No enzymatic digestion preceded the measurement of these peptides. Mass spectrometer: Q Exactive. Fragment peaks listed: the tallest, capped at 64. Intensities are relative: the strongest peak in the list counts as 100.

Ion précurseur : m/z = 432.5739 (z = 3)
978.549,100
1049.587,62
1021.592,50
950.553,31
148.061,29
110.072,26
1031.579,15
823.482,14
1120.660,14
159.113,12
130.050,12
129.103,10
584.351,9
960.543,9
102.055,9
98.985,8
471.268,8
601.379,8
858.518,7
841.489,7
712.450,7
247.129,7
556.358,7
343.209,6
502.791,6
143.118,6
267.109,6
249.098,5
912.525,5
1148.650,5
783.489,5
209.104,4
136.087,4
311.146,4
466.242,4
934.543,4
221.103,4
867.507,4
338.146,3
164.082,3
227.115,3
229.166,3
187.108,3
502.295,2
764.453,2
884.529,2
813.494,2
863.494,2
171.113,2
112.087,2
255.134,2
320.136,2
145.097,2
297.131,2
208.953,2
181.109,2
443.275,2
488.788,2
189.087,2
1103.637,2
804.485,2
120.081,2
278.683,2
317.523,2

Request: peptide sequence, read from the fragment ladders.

For the precursor at m/z 432.5739 in charge state 3+, the neutral mass is 1294.700 Da.

b ladder from the N-terminus, baseline proton = 1.007:
b2 187.108: +186.101 = a gap consistent with S + V
b3 343.209: +156.101 = R
b4 471.268: +128.059 = Q
b5 584.351: +113.083 = L/I
b6 712.450: +128.099 = K
b7 841.489: +129.039 = E
b8 978.549: +137.060 = H
b9 1049.587: +71.038 = A
b10 1148.650: +99.063 = V
The gap from the last b ion to the whole peptide (MH+, less water) is 129.05, which corresponds to E

Combined: (186.101 Da)RQLKEHAVE. These steps give only the mass of each gap. L = Leu or Ile.

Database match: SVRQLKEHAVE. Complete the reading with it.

186.101: SV, 186.100 by calculation
Whole peptide: calculated 1294.699 Da, measured 1294.700.

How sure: near certain, 99%
Peak assignments: b(8) (978.549); b(9) (1049.587); a(9) (1021.592); a(8) (950.553); y(1) (148.061); imm(H) (110.072); b(9)-H2O (1031.579); b(7)-H2O (823.482); a(10) (1120.660); a(2) (159.113); y(1)-H2O (130.050); b(5) (584.351); b(8)-H2O (960.543); imm(E) (102.055); b(4) (471.268); b(7) (841.489); b(6) (712.450); y(2) (247.129); a(5) (556.358); b(3) (343.209); int AV-CO (143.118); int EH (267.109); int EH-H2O (249.098); b(10) (1148.650); int HA (209.104); int KEHA (466.242); int EHA (338.146); b(2) (187.108); a(7) (813.494); int AV (171.113); imm(R-NH3) (112.087); int EHA-H2O (320.136); int HA-CO (181.109); a(4) (443.275)